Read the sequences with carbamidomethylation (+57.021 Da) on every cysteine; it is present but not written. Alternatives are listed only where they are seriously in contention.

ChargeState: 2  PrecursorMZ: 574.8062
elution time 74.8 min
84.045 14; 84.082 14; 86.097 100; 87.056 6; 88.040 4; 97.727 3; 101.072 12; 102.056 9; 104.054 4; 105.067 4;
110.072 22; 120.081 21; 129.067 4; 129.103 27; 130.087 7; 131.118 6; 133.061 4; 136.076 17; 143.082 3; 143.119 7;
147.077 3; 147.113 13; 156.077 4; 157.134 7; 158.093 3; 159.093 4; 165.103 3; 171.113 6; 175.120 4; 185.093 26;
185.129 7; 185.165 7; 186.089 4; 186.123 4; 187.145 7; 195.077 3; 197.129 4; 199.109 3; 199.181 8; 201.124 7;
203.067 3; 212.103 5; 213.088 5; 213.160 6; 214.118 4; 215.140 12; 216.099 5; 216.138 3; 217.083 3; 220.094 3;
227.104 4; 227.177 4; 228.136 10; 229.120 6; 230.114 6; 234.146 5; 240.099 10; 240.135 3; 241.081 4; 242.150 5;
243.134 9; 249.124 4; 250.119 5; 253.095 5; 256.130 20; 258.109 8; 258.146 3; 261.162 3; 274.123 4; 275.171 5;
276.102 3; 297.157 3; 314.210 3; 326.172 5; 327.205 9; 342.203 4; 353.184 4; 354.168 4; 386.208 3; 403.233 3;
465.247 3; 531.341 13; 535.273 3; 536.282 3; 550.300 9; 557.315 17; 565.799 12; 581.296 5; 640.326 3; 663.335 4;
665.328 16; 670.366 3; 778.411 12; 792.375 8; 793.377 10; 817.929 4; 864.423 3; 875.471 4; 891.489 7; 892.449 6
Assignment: QEILDFQQK (near certain, 99%)
Mods: none; Mass error: +9.1 ppm; Protein match: mitogen-activated protein kinase (NEMVEDRAFT_v1g180219, A7RNM4); Organism: Nematostella vectensis; Cleavage: one end was not made by the enzyme
Assigned peaks: 86.097 Imm-L/I; 129.103 y1-H2O; 120.081 Imm-F; 665.328 y5; 84.045 Imm-E-H2O; 84.082 Imm-K-NH3; 147.113 y1; 778.411 y6; 565.799 precursor-H2O++; 101.072 a1; 240.099 b2-H2O; 550.300 y4; 102.056 Imm-E; 258.109 b2; 891.489 y7; 130.087 y1-NH3; 230.114 a2; 581.296 b5-H2O; 275.171 y2; 353.184 b3-H2O; 241.081 b2-NH3; 342.203 int. ILD; 88.040 Imm-D; 354.168 b3-NH3; 258.146 y2-NH3; 403.233 y3; 386.208 y3-NH3

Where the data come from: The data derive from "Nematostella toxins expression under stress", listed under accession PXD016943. Origin (species): Nematostella vectensis. Experimental condition: material: whole polyps (3 females pooled); strain: North Carolina population; treatment: control (20 °C, normal conditions). Protease: trypsin. How were the spectra acquired? On Q Exactive, using HCD.